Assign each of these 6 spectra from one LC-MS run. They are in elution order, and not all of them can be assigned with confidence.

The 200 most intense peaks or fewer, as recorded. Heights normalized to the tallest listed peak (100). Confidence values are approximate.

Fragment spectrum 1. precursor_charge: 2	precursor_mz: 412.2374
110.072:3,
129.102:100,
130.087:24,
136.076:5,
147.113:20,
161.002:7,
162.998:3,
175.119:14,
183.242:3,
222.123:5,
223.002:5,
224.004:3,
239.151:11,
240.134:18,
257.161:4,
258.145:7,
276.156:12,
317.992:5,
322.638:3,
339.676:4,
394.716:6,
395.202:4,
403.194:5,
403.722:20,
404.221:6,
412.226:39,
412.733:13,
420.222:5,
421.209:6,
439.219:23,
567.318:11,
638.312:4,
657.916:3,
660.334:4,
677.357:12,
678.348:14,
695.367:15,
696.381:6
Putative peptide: KAGPPPEK, 0.65
Fragment ions:
129.102 → y1-H2O
130.087 → y1-NH3
147.113 → y1
239.151 → b3-H2O
240.134 → b3-NH3
257.161 → b3
258.145 → y2-H2O
276.156 → y2
339.676 → y7-NH3++
403.722 → p-NH3++
404.221 → p-NH3++ M+1
421.209 → int(PPPE)
567.318 → y5
660.334 → b7-NH3
677.357 → b7
678.348 → y7-NH3
695.367 → y7

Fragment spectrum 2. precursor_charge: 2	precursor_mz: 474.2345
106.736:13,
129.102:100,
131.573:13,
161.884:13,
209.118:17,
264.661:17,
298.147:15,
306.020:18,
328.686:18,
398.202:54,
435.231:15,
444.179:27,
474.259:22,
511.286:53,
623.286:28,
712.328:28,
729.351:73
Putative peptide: KDGPLDM[Oxidation]R, 0.85
Fragment ions:
398.202 → b4
511.286 → b5

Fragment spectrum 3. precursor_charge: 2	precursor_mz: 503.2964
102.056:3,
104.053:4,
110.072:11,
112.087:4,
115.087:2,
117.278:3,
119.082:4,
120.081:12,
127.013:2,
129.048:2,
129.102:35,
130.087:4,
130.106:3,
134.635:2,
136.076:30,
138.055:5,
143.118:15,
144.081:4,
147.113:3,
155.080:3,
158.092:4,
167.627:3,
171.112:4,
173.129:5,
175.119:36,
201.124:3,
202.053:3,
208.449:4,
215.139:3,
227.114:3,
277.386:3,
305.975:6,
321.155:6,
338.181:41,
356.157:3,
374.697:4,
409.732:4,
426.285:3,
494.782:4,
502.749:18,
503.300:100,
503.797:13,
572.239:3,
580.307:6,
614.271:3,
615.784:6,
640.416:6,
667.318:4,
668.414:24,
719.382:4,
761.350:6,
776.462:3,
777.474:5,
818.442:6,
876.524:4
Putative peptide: GLVRLEYR, 0.60
Fragment ions:
102.056 → E immonium
112.087 → R-NH3 immonium
136.076 → Y immonium
143.118 → a2
158.092 → y1-NH3
171.112 → b2
175.119 → y1
321.155 → y2-NH3
338.181 → y2
409.732 → y6-NH3++
426.285 → b4
494.782 → p-NH3++
580.307 → y4
640.416 → a6
668.414 → b6
719.382 → y5-NH3
818.442 → y6-NH3

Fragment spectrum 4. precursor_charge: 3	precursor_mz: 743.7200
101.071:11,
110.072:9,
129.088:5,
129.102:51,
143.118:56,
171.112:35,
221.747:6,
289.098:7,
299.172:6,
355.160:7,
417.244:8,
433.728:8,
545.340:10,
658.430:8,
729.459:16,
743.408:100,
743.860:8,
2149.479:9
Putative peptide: AVEEEDKMTPEQLAIKNVGK, 0.90
Fragment ions:
101.071 → Q immonium
129.102 → y1-H2O
143.118 → a2
171.112 → b2
355.160 → int(PEQ)
417.244 → y4
545.340 → y5
658.430 → y6
729.459 → y7

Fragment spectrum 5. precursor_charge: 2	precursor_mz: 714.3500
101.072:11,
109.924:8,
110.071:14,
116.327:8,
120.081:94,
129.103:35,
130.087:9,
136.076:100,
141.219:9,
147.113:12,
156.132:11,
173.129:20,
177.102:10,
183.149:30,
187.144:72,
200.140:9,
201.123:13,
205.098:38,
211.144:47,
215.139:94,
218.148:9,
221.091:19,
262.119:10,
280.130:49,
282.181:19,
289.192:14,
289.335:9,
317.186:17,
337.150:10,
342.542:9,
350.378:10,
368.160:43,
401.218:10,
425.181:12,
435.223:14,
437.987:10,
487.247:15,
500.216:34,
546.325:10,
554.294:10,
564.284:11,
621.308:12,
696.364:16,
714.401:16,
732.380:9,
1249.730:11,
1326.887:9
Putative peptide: no confident match

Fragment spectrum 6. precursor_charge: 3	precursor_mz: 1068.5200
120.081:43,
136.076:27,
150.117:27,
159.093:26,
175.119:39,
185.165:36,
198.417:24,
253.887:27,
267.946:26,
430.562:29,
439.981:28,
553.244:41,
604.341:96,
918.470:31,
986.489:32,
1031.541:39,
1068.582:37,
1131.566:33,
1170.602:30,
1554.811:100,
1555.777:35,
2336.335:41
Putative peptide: unassigned

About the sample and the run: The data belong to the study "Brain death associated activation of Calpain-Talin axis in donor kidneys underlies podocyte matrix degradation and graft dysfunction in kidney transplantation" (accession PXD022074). Sample species: Homo sapiens. Sample conditions: run type: fraction series; material: kidney cortex biopsy, pooled; fraction: gel slice 16. The protein sample was treated with trypsin for digestion. MS/MS acquired on Q Exactive HF.